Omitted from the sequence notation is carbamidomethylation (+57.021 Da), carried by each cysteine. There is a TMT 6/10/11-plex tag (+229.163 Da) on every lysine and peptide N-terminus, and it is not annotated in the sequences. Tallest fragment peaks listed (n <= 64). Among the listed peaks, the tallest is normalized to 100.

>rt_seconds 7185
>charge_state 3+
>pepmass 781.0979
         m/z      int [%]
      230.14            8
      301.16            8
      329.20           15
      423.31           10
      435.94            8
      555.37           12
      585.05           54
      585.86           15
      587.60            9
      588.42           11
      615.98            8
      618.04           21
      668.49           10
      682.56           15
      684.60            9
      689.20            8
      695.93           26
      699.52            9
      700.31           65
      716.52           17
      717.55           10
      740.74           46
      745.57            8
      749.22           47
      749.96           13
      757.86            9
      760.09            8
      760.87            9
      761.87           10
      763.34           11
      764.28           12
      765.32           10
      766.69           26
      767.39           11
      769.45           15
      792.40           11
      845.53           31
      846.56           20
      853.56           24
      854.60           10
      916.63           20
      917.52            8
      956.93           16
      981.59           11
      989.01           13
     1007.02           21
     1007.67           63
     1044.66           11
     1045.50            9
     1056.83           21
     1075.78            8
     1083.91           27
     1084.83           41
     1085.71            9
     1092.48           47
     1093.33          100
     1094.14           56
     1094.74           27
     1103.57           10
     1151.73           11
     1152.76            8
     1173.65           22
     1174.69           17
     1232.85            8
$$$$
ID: VTGTQEAQEGLQGQLGALRR
Estimated probability: 0.99
Also possible: none in contention
Modifications: only the fixed ones
Formula: C95[13C]4H170N31[15N]O33
Theoretical neutral mass: 2340.2713 Da
Mass error: +0.3 ppm
Bond coverage: 9 of 19
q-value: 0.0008
Measured neutral mass: 2340.272 Da
Order not fixed by the main ion series: T2-T4, L11-Q12, G13-R20
Ions assigned:
a1: 301.16
b1: 329.20
y8^2+: 435.94
y5-NH3: 555.37
y11^2+: 585.05
b4: 588.42
b10^2+: 615.98
y6-NH3: 668.49
b5: 716.52
b5 isotope: 717.55
y14^2+: 749.22
b6: 845.53
b6 isotope: 846.56
y8-NH3: 853.56
y8-NH3 isotope: 854.60
b7: 916.63
b7 isotope: 917.52
y9-NH3: 981.59
y19^2+: 1007.02
b8: 1044.66
b8 isotope: 1045.50
y10-NH3: 1094.74
y11-NH3: 1151.73
y11-NH3 isotope: 1152.76
b9: 1173.65
b9 isotope: 1174.69

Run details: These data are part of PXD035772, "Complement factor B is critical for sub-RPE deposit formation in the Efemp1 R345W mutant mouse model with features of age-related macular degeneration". The sample is from Mus musculus. The enzyme used for digestion was trypsin. Mass spectrometer: Orbitrap Fusion Lumos. Fragmentation method: CID. Fragment m/z values are accurate only to about 0.5.